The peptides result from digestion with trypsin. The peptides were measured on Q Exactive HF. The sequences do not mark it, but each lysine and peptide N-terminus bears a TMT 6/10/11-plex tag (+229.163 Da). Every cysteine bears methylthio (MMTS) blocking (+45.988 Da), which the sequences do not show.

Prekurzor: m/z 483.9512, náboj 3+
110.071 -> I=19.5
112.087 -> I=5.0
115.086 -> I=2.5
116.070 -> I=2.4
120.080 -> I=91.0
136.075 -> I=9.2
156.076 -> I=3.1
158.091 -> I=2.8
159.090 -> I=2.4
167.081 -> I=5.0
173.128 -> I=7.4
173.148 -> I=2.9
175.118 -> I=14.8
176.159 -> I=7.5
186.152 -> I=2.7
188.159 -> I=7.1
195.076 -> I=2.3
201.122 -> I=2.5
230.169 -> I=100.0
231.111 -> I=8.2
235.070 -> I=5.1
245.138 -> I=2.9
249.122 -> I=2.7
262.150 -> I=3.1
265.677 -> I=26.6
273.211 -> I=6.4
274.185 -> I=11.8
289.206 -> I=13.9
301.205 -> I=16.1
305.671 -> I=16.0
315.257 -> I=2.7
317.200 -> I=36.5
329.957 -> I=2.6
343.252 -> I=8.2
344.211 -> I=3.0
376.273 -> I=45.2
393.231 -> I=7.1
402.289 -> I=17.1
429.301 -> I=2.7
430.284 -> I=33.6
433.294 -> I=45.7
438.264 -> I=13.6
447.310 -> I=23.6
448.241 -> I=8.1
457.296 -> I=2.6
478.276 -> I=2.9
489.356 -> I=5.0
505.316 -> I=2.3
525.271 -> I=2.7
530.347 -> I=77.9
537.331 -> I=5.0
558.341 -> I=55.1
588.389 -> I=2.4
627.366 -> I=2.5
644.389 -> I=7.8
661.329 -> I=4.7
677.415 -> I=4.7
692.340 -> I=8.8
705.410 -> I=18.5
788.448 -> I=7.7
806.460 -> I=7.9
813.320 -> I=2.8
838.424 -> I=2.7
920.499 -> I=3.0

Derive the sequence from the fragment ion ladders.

Precursor: m/z 483.9512; charge: 3+; neutral mass: 1448.832 Da.

For the y series, read from the C-terminus and start from water plus a proton (19.018):
y1 376.273: +357.255 = K(+229.16)
y2 433.294: +57.021 = G
y3 530.347: +97.053 = P
y4 644.389: +114.042 = N
Gap from the last y ion to MH+: 805.45 = a gap, not read here

Starting from a proton (1.007), the b series reads from the N-terminus:
b1 317.200: +316.193 = S with the terminal +229.16
b2 430.284: +113.084 = L/I
b3 558.341: +128.057 = Q
b4 705.410: +147.069 = F
b5 806.460: +101.050 = T
b6 920.499: +114.039 = N
Last b ion to MH+ minus water: 511.33 = a gap, not read here

Assigned peptide SLQFTNPGK, theoretical mass 1448.839 Da. The ladders do not distinguish L from I.

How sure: 99%
Fragment ions:
376.27	y1
433.29	y2
530.35	y3
265.68	y3²⁺
644.39	y4
317.20	b1
430.28	b2
558.34	b3
705.41	b4
806.46	b5
920.50	b6
627.37	y4-NH3
788.45	b5-H2O
289.21	a1
402.29	a2
677.42	a4
478.28	prec-NH3³⁺
231.11	internal FT-H2O
249.12	internal FT
120.08	immonium F
230.17	tag ion